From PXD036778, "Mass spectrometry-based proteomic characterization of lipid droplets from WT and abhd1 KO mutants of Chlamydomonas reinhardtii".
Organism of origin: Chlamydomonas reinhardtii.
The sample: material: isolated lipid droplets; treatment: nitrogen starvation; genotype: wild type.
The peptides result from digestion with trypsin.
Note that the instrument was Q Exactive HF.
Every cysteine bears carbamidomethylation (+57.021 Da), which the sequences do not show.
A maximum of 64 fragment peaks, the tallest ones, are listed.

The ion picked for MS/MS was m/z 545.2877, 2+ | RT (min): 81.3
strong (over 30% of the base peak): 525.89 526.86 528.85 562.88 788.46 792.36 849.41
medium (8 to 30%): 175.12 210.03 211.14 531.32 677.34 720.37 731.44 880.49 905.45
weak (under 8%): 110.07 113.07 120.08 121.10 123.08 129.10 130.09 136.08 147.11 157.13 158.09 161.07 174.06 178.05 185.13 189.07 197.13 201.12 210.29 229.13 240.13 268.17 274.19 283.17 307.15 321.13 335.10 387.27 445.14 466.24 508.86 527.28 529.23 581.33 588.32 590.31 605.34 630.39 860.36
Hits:
* ALLDSWSAAR (0.99)
Chemical formula: C48H76N14O15 | Theoretical neutral mass: 1088.5615 Da | Precursor mass error: -0.6 ppm | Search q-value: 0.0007 | Source protein: Peroxisomal membrane protein PEX14 (CHLRE_10g454025v5, A0A2K3DBE1)
Peak assignments: y(1) = 175.12 | y(5) = 590.31 | y(6) = 677.34 | y(7) = 792.36 | y(8) = 905.45 | b(2) = 185.13 | y(1)-NH3 = 158.09 | y(2)-NH3 = 229.13 | a(2) = 157.13